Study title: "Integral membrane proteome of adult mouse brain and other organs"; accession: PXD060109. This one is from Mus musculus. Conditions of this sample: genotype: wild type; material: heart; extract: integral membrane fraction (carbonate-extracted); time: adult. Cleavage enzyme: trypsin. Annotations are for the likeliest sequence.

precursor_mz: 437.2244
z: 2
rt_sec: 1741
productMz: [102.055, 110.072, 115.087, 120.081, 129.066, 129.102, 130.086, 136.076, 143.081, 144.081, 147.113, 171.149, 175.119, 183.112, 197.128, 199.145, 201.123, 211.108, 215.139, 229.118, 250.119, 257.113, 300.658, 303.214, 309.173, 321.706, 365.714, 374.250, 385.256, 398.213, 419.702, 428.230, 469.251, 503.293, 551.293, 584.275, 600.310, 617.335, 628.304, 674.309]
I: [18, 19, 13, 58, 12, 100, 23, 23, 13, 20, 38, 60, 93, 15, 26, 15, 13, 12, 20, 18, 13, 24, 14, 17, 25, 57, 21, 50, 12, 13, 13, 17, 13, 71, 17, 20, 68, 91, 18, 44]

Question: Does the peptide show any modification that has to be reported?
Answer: Yes, this peptide has formylation on the N-terminus.

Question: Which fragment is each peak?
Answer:
102.055 → Imm-E
175.119 → y1
229.118 → a2
257.113 → b2
300.658 → y5-NH3++
303.214 → y2
309.173 → y5++
365.714 → y6++
374.250 → y3
503.293 → y4
600.310 → y5-NH3
617.335 → y5

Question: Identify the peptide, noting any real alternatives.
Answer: {"(+27.99)-DLNEAKR": 0.85, "anything else": 0.15}